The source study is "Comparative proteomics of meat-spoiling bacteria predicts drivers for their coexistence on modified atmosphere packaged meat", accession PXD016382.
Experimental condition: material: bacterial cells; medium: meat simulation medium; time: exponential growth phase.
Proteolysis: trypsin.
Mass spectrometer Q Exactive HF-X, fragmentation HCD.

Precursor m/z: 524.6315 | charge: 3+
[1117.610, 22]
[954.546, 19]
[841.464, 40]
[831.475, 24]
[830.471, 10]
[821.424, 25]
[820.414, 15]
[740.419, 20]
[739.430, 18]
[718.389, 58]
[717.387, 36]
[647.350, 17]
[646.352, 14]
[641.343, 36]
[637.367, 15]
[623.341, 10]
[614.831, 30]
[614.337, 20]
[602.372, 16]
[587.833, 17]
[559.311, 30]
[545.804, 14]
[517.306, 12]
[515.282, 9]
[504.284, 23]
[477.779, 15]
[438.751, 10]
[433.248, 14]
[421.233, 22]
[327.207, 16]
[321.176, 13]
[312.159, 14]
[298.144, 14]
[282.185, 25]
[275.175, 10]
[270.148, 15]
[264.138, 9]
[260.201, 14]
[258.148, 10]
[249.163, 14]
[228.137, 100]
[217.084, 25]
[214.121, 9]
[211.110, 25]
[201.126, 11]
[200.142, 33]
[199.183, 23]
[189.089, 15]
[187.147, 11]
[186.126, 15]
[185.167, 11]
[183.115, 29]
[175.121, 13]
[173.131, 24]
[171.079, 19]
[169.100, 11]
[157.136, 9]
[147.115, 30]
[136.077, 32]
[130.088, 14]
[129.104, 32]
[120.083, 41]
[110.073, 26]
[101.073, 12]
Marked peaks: 101.073 (immonium Q); 110.073 (immonium H); 129.104 (y1-H2O); 130.088 (y1-NH3); 136.077 (immonium Y); 147.115 (y1); 173.131 (int. TV-CO); 183.115 (int. TV-H2O); 186.126 (int. NV-CO); 200.142 (a2); 201.126 (int. TV); 211.110 (b2-NH3); 214.121 (int. NV); 228.137 (b2); 321.176 (y7(2+)); 327.207 (b3); 421.233 (y9(2+)); 433.248 (y5); 477.779 (y10(2+)); 504.284 (y6); 559.311 (y11(2+)); 614.337 (y12-H2O(2+)); 614.831 (y12-NH3(2+)); 623.341 (y12(2+)); 641.343 (y7); 740.419 (y8); 841.464 (y9); 954.546 (y10); 1117.610 (y11)
Possible peptides:
#1 LNVQYLTVHAAGGTK - 99%
Modified residues: none; Chemical formula: C70H114N20O21; Calculated monoisotopic mass: 1570.8467 Da; Error: +16.5 ppm; Stretches of unproven order: L1-N2, A11-T14